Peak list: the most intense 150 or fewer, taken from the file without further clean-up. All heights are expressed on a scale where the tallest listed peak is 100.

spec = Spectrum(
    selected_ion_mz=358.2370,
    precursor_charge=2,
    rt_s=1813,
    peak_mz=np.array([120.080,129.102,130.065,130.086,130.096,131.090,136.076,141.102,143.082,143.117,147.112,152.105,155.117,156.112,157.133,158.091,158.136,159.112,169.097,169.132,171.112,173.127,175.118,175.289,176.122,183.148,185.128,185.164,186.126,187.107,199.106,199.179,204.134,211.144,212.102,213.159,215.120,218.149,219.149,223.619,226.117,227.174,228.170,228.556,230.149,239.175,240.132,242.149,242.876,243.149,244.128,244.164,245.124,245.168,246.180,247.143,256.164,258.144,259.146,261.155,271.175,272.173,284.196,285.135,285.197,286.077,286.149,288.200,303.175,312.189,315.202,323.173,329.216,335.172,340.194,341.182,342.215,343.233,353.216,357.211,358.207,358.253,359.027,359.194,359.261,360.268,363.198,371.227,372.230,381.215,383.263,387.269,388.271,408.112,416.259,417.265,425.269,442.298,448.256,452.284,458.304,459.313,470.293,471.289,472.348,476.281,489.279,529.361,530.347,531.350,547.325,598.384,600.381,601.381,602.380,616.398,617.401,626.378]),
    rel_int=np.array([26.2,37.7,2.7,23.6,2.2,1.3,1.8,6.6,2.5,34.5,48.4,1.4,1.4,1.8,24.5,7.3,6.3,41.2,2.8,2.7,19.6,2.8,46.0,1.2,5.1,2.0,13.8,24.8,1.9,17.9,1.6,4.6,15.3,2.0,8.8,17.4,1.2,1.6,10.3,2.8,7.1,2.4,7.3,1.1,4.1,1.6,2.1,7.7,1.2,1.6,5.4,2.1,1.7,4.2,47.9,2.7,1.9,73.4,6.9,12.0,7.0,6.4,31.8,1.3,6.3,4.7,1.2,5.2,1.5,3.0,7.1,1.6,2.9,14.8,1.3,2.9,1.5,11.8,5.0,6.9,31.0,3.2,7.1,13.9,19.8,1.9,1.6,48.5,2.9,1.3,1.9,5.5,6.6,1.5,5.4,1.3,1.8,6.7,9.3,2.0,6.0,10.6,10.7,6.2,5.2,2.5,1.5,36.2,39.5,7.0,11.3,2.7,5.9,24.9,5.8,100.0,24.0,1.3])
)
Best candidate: VSGILVK (confidence 0.95)
Theoretical neutral mass: 714.4640 Da | Mass error: -6.3 ppm | Cleavages seen: 5 of 6 | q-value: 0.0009 | Organism: Mus musculus | Observed mass: 714.459 Da | Order taken from the database: none
What each peak is: y1-H2O 129.102, y1-NH3 130.086, y1-NH3 M+1 131.090, y1 147.112, a2 159.112, b2-H2O 169.097, b2 187.107, b3-H2O 226.117, y2-H2O 228.170, int SGI-H2O 240.132, b3 244.128, y2 246.180, int SGI 258.144, int SGI M+1 259.146, int GIL 284.196, int GIL M+1 285.197, int SGIL 371.227, int SGIL M+1 372.230, int GILV 383.263, a5 442.298, b5-H2O 452.284, b5 470.293, y4 472.348, y6-H2O 598.384, y6 616.398, y6 M+1 617.401

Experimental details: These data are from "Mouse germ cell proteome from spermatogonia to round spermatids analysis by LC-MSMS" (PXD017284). Organism: Mus musculus. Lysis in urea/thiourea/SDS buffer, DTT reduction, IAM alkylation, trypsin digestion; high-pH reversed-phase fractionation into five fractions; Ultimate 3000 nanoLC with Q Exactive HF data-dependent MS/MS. For digestion, trypsin was used. Instrument = Q Exactive HF; fragmentation = HCD.